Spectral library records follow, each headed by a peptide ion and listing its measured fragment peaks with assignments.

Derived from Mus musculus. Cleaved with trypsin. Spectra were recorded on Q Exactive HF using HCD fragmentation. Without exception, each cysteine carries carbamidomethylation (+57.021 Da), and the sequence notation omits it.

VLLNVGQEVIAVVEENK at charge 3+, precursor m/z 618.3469
120.08 ... 218,
129.07 ... 47,
129.09 ... 27,
129.10 ... 487 (y1-H2O+),
130.09 ... 99 (y1-NH3+),
136.08 ... 55,
143.12 ... 244 (int. AV-CO),
147.11 ... 175 (y1+),
157.10 ... 25 (int. VG),
157.13 ... 124 (int. IA-CO),
169.06 ... 26,
171.11 ... 214 (int. AV),
171.15 ... 200 (int. VV-CO),
175.12 ... 31,
183.11 ... 89,
185.13 ... 252 (int. IA),
185.16 ... 687 (a2+),
186.09 ... 167 (int. GQ),
186.12 ... 134 (int. NV-CO),
199.14 ... 119 (int. VV),
199.18 ... 37 (int. LL-CO),
200.14 ... 25 (int. LN-CO),
201.12 ... 181 (int. EV-CO),
213.16 ... 561 (b2+),
214.12 ... 142 (int. NV),
215.14 ... 30,
222.01 ... 130,
226.12 ... 153,
227.17 ... 26 (int. LL),
228.13 ... 258 (int. LN),
229.12 ... 257 (int. EV),
241.08 ... 159 (int. EE-H2O),
243.14 ... 29,
244.09 ... 47 (int. EN),
244.13 ... 141 (y2-NH3+),
258.11 ... 100 (int. QE),
259.09 ... 47 (int. EE),
261.15 ... 609 (y2+),
270.18 ... 103 (int. AVV),
282.18 ... 32,
284.20 ... 169 (int. VIA),
285.15 ... 54 (int. VGQ),
298.10 ... 94,
304.97 ... 37,
315.13 ... 130 (int. GQE),
326.24 ... 88 (b3+),
327.20 ... 84 (int. LNV),
328.18 ... 102 (int. VVE),
337.15 ... 43,
341.22 ... 97 (int. LLN),
355.12 ... 34,
355.16 ... 87,
358.16 ... 126 (int. VEE),
372.19 ... 275 (y3-H2O+),
373.13 ... 33,
383.26 ... 31 (int. VIAV),
390.20 ... 356 (y3+),
399.22 ... 106 (int. AVVE),
413.24 ... 35 (int. EVIA),
414.19 ... 122 (int. VGQE),
423.26 ... 41 (b4-NH3+),
426.27 ... 122,
427.24 ... 40,
429.19 ... 47,
440.28 ... 241 (b4+),
472.20 ... 40 (int. VEEN),
473.19 ... 45,
484.20 ... 47,
494.33 ... 40,
501.23 ... 179 (y4-H2O+),
502.22 ... 35,
511.35 ... 82,
513.26 ... 48,
519.24 ... 555 (y4+),
522.33 ... 97 (b5-NH3+),
528.25 ... 114,
539.35 ... 249 (b5+),
597.38 ... 26,
601.28 ... 34 (y5-NH3+),
610.28 ... 34,
624.30 ... 43,
627.30 ... 40,
641.33 ... 89,
707.40 ... 92 (b7-NH3+),
717.37 ... 629 (y6+),
723.36 ... 134,
724.43 ... 109 (b7+),
740.39 ... 108,
754.41 ... 45,
770.41 ... 33 (y7-H2O+),
771.38 ... 36 (y7-NH3+),
788.41 ... 999 (y7+),
808.44 ... 29,
836.45 ... 265 (b8-NH3+),
839.45 ... 30,
853.47 ... 405 (b8+),
901.49 ... 527 (y8+),
935.51 ... 134 (b9-NH3+),
952.55 ... 169 (b9+),
1000.56 ... 36 (y9+)
Assignment confidence: firm

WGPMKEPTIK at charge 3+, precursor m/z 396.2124
120.08 ... 575,
127.09 ... 135,
129.10 ... 758 (y1-H2O+),
129.11 ... 17,
130.06 ... 321,
130.09 ... 711 (y1-NH3+),
130.10 ... 23,
132.08 ... 377,
136.08 ... 85,
141.07 ... 55,
141.10 ... 16,
142.07 ... 23,
143.07 ... 16,
143.12 ... 15,
144.08 ... 45,
147.11 ... 999 (y1+),
153.10 ... 83,
155.08 ... 135,
158.06 ... 46,
158.09 ... 18,
159.08 ... 15,
159.09 ... 562 (imm(W)),
168.08 ... 110,
169.06 ... 84,
169.13 ... 24,
170.05 ... 17,
170.06 ... 900,
170.08 ... 20,
171.09 ... 22,
171.11 ... 56,
171.15 ... 119,
175.12 ... 90,
177.10 ... 49,
181.10 ... 165,
183.15 ... 15,
185.16 ... 40,
186.09 ... 15,
187.14 ... 81,
190.07 ... 101,
195.11 ... 40,
199.09 ... 83,
199.11 ... 79,
199.14 ... 59,
201.10 ... 56,
205.10 ... 20,
213.16 ... 79,
221.96 ... 18,
223.50 ... 23,
227.08 ... 152,
228.17 ... 61,
229.65 ... 46 (y4++),
232.11 ... 18,
233.16 ... 142,
240.13 ... 25,
246.18 ... 490,
249.57 ... 22,
260.14 ... 21,
260.20 ... 173 (y2+),
261.16 ... 44,
275.08 ... 17,
286.12 ... 16 (int. GPM),
288.13 ... 57,
288.20 ... 18,
294.18 ... 79,
315.14 ... 104,
316.13 ... 49,
318.18 ... 49,
324.13 ... 19,
333.15 ... 42,
345.25 ... 389,
360.23 ... 25,
361.24 ... 82 (y3+),
371.23 ... 23,
386.74 ... 190,
400.23 ... 99,
401.22 ... 178,
414.21 ... 18 (int. GPMK),
417.25 ... 46,
428.23 ... 261,
429.21 ... 117,
430.21 ... 20,
438.23 ... 18,
440.28 ... 51 (y4-H2O+),
458.30 ... 213 (y4+),
459.34 ... 17,
476.78 ... 16,
499.30 ... 56,
500.78 ... 21 (y9++),
525.25 ... 47,
527.30 ... 276,
543.26 ... 72,
569.33 ... 97 (y5-H2O+),
583.27 ... 25 (b5-NH3+),
587.34 ... 57 (y5+),
605.40 ... 52,
626.36 ... 25,
662.42 ... 53,
712.31 ... 16 (b6-NH3+),
715.43 ... 56 (y6+),
846.47 ... 25 (y7+)
Assignment confidence: firm